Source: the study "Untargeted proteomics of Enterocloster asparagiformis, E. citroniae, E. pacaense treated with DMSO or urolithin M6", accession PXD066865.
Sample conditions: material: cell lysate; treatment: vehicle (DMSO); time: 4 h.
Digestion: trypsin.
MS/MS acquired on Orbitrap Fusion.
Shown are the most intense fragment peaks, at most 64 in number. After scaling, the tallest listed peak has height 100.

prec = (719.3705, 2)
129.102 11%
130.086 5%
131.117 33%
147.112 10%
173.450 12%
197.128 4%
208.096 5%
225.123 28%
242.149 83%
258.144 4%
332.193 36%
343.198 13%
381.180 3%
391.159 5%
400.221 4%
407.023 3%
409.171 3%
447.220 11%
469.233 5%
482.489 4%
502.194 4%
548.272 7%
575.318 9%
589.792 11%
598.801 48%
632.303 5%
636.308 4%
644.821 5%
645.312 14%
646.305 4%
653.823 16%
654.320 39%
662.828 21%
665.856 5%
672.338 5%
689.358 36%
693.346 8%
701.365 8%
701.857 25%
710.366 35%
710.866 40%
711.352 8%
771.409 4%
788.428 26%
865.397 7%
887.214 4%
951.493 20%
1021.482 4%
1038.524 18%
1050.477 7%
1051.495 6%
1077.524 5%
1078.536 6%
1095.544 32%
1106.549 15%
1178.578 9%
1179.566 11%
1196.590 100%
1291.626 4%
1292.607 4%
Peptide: LQTGSYVNKDGQK (confidence 0.99)
PTMs: none; Cleavages seen: 11 of 12; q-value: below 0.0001; From protein: Single-stranded DNA-binding protein (CLOSTASPAR_00444, C0CTZ5); Position in protein: 80-92; Protein's organism: [Clostridium] asparagiforme; Neutral mass: 1436.726 Da
Fragment assignments: 147.112 = y1, 332.193 = y3, 447.220 = y4, 575.318 = y5, 689.358 = y6, 788.428 = y7, 951.493 = y8, 1038.524 = y9, 1095.544 = y10, 548.272 = y10^2, 1196.590 = y11, 598.801 = y11^2, 662.828 = y12^2, 242.149 = b2, 343.198 = b3, 400.221 = b4, 1106.549 = b10, 1291.626 = b12, 129.102 = y1-18, 130.086 = y1-17, 258.144 = y2-17, 672.338 = y6-17, 771.409 = y7-17, 1077.524 = y10-18, 1178.578 = y11-18, 1179.566 = y11-17, 589.792 = y11-18^2, 653.823 = y12-18^2, 654.320 = y12-17^2, 225.123 = b2-17, 632.303 = b6-18, 710.366 = prec-18^2, 710.866 = prec-17^2, 409.171 = TGSY internal, 1078.536 = y10-18 M+1